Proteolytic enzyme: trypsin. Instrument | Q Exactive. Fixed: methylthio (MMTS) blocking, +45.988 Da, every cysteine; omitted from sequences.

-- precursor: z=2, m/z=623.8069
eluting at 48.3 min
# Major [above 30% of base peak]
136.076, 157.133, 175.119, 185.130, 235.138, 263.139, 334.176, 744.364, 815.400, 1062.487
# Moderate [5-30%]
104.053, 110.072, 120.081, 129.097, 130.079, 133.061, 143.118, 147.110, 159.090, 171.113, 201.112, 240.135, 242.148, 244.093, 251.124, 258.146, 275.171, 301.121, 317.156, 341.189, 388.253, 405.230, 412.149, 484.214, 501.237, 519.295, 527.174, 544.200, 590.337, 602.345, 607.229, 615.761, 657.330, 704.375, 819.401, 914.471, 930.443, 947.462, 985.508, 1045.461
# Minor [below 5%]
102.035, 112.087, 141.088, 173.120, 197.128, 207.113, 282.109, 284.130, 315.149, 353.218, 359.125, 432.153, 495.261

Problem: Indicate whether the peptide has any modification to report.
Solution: No, there is none to report.

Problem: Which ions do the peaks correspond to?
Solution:
y1 147.110
y2 275.171
y3 388.253
y4 519.295
y5 590.337
y6 704.375
y7 819.401
y8 947.462
y9 1062.487
b2 185.130
y2-NH3 258.146
y8-NH3 930.443
y9-NH3 1045.461
a2 157.133
internal-DNAM 432.153
imm M 104.053

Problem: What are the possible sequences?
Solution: ALDQDNAMLQK 99%
Probable second peptide in the scan: VYAVASGVPNDR (2+, m/z 624.32): y1 175.119, b2 263.139, b3 334.176, y4 501.237, y6 657.330, y7 744.364, y8 815.400, y9 914.471, y10 985.508